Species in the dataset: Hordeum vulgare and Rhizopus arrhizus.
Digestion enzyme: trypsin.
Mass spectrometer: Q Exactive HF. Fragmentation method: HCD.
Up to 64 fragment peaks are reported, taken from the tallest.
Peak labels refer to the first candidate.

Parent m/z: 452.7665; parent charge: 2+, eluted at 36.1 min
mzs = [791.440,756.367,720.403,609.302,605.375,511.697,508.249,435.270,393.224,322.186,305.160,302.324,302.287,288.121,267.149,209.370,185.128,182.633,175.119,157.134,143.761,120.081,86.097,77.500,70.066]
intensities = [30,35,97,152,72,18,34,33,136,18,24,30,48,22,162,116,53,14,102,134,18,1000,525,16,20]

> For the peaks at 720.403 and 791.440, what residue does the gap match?
It works out to 71.037, which fits alanine (A) (residue mass 71.037).

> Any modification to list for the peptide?
No modification to report.

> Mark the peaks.
y1 175.119 | y3 435.270 | y5 605.375 | y6 720.403 | y7 791.440 | b2 185.128 | a2 157.134 | immonium L/I 86.097 | immonium F 120.081

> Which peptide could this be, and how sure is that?
#1 LADGLFLR (prob. 0.95)

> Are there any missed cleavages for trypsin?
Count: 0.

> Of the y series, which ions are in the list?
y1, y3, y5, y6 and y7.

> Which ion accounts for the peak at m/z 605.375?
m/z 605.375 is assigned as y5, that is, the last 5 residues (GLFLR), charge 1+.